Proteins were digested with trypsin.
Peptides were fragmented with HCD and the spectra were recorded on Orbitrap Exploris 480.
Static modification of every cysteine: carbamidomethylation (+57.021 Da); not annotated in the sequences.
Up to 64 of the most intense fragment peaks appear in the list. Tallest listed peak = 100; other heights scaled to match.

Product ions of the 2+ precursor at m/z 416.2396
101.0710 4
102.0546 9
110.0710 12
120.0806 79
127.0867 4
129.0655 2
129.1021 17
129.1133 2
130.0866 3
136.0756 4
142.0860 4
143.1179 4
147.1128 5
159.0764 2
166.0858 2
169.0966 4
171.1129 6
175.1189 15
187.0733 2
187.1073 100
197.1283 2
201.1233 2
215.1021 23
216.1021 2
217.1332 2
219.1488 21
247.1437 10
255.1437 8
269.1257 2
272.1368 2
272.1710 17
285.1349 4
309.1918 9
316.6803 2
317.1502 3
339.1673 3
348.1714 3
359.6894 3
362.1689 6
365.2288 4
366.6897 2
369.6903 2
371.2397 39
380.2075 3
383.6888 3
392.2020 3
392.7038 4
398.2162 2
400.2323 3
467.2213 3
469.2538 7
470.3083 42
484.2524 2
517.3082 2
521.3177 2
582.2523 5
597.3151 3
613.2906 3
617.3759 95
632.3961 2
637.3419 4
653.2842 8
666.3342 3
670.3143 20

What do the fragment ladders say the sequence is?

The precursor is at m/z 416.2396, its charge is 2+, and its neutral mass is 830.465 Da.

Start at 19.018 (water plus a proton) and follow the y series from the C-terminus:
y1 175.1189: +156.1011 = R
y2 272.1710: +97.0521 = P
y3 371.2397: +99.0687 = V
y4 470.3083: +99.0686 = V
y5 617.3759: +147.0676 = F
Between the last y ion and the whole peptide (MH+): 214.10 = tentatively D + V, order unknown

b ions, from the N-terminus, starting at a proton (1.007):
b2 215.1021: +214.0948 = tentatively D + V, order unknown
b3 362.1689: +147.0668 = F

Combined: <gap 214.0948>FVVPR. These steps give only the mass of each gap.

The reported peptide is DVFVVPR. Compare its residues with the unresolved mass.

214.0948 = DV (calculated 214.095)
The peptide's calculated mass is 830.465 Da.

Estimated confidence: probable, 95%
Marked peaks:
ion	m/z
y1	175.1189
y2	272.1710
y3	371.2397
y4	470.3083
y5	617.3759
y5(2+)	309.1918
b2	215.1021
b3	362.1689
y2-NH3	255.1437
a2	187.1073
int(VP)	197.1283
int(VF-CO)	219.1488
int(VF)	247.1437
immonium F	120.0806
immonium R	129.1133